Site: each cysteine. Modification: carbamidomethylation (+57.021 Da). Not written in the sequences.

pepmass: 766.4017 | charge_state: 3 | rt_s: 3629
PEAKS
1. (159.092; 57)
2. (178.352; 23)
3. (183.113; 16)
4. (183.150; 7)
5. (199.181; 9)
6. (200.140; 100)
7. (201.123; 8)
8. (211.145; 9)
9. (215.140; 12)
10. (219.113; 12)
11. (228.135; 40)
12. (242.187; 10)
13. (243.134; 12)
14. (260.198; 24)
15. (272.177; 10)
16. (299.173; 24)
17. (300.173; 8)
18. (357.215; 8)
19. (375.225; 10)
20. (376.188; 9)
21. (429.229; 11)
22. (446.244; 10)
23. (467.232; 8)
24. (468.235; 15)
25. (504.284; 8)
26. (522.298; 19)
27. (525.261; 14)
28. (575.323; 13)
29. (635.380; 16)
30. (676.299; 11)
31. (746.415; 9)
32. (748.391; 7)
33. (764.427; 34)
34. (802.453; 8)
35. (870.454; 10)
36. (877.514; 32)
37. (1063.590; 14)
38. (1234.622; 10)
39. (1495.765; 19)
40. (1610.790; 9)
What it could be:
  NIAFIKDPDGYWIEIFDLK | firm
Error: +2.3 ppm; Matched intensity: 78%; Cleavages seen: 12 of 18; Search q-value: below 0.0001; Observed mass: 2296.183 Da
Ion assignments:
159.092 imm(W)
200.140 a2
215.140 int IE-CO
219.113 int AF
228.135 b2
242.187 y2-H2O
243.134 int IE
260.198 y2
272.177 int WI-CO
299.173 b3
300.173 int WI
357.215 y3-H2O
375.225 y3
376.188 int IFD
446.244 b4
504.284 y4-H2O
522.298 y4
635.380 y5
746.415 y6-H2O
748.391 y12^2+
764.427 y6
802.453 b7
877.514 y7
1063.590 y8
1234.622 b11
1495.765 y12
1610.790 y13

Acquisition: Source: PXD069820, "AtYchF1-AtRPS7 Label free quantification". In terms of species, the sample is from Arabidopsis thaliana. Recorded for this sample: material: whole seedlings; time: 11 days old. The proteins had been digested by trypsin. Instrument = Orbitrap Fusion Lumos; fragmentation = HCD.